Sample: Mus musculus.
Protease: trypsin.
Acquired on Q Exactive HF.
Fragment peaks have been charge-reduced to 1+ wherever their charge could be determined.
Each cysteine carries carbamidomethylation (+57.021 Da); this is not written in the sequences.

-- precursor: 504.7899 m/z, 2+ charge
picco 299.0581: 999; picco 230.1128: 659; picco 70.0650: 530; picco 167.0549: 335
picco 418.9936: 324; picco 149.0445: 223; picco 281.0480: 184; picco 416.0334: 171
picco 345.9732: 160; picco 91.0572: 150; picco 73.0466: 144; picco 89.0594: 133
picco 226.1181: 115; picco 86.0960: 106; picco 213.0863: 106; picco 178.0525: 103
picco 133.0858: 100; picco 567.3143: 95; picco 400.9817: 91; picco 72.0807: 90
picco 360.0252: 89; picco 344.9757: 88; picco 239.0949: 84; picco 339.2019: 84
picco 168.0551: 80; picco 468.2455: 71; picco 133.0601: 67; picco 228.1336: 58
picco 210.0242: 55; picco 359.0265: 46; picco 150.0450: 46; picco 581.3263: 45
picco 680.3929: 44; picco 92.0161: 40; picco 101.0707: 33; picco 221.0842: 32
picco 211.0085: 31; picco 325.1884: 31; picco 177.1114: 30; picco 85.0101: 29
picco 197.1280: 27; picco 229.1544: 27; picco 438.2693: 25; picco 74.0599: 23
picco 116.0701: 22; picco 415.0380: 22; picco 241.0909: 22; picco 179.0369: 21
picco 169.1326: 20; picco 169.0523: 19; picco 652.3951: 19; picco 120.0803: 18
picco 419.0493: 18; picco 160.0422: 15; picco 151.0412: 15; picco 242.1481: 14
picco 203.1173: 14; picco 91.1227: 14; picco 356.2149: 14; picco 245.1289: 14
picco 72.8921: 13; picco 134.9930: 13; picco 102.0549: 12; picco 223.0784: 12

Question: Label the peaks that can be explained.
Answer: 133.0601: y1+, 230.1128: y2+, 197.1280: b2+, 325.1884: b3+, 438.2693: b4+, 567.3143: b5+, 680.3929: b6+, 213.0863: y2-NH3+, 169.1326: a2+, 339.2019: int. PQL, 356.2149: int. LEI, 468.2455: int. PQLE, 581.3263: int. PQLEI, 70.0650: imm. P, 72.0807: imm. V, 86.0960: imm. L/I, 101.0707: imm. Q, 102.0549: imm. E

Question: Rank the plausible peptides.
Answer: VPQLEIVPN
Conf.: 99%
Could also be: none in contention

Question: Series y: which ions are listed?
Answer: y1 and y2.

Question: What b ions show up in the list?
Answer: b2, b3, b4, b5 and b6.

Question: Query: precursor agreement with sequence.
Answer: By calculation the m/z is 504.7898, which means an error of +0.1 ppm.

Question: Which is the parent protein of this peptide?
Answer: Alpha-S1-casein (CSN1S1, P02662, Bos taurus), residues 121 to 129.